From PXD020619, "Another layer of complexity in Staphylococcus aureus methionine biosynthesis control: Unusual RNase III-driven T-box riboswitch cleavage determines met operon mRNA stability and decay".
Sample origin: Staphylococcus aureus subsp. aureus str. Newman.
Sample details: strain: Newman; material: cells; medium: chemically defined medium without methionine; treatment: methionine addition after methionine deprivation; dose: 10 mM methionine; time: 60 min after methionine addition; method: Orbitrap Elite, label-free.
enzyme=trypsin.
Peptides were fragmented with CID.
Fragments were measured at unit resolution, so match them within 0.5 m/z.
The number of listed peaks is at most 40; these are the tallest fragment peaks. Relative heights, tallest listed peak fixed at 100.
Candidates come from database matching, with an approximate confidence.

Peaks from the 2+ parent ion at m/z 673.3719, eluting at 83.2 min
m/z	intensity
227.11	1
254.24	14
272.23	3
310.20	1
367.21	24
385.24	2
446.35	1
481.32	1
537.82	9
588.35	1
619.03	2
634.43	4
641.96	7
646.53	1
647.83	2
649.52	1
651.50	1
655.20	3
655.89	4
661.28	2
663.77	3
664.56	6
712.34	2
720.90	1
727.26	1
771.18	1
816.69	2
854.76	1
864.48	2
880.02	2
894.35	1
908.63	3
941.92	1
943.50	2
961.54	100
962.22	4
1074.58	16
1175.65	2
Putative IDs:
1. (cam)-LTIPTEPNLYK (prob. 85%)
Chemical formula: C62H100N14O19
Calculated mass: 1344.7289 Da
Error: +0.2 ppm
Matched intensity: 78%
Cleavages seen: 5 of 10
Source protein: Fructose-bisphosphate aldolase class 1 (fda, A6QK93)
Protein positions: 213-223
Species: Staphylococcus aureus
Measured neutral mass: 1344.729 Da
Explained peaks:
254.24  b2-H2O
272.23  b2
310.20  y2
367.21  b3-H2O
385.24  b3
537.82  y9^2
634.43  y5
664.56  precursor-H2O^2
712.34  b6
864.48  y7
961.54  y8
1074.58  y9